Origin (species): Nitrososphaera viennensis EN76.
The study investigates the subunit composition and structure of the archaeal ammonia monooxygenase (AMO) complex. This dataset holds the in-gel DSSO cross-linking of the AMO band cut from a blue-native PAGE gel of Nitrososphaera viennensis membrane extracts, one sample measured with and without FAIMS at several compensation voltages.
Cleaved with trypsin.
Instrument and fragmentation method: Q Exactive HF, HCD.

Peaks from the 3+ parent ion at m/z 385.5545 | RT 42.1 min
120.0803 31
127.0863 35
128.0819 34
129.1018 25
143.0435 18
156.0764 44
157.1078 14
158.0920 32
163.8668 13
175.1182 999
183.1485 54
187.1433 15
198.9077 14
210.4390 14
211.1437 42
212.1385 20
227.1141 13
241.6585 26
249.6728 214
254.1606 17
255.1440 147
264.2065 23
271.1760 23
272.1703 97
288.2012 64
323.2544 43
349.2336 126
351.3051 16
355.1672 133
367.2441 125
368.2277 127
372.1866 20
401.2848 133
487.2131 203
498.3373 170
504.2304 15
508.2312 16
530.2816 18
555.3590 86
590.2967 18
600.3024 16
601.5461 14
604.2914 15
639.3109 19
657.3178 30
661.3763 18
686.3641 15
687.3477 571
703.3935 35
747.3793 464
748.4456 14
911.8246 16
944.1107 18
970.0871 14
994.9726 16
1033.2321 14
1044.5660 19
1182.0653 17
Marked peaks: 175.1182 = y1 +R; 288.2012 = y2 +L; 401.2848 = y3 +L; 498.3373 = y4 +P; 249.6728 = y4²⁺; 555.3590 = y5 +G; 372.1866 = b3 +KNE; 487.2131 = b4 +D; 600.3024 = b5 +L; 657.3178 = b6 +G; 157.1078 = y1-H2O; 158.0920 = y1-NH3; 271.1760 = y2-NH3; 639.3109 = b6-H2O; 183.1485 = int. PL-CO; 211.1437 = int. PL
Possible peptides:
#1 KNEDLGPLLR, near certain
PTMs: none | Molecular formula: C50H87N15O16 | Monoisotopic mass: 1153.6455 Da | Precursor error: -3.3 ppm | Share of listed intensity explained: 46% | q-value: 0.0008 | Source protein: Putative peptidase M50 (NVIE_006490, A0A060HH13) | Residues: 231-240 | Organism: Nitrososphaera viennensis | Measured neutral mass: 1153.642 Da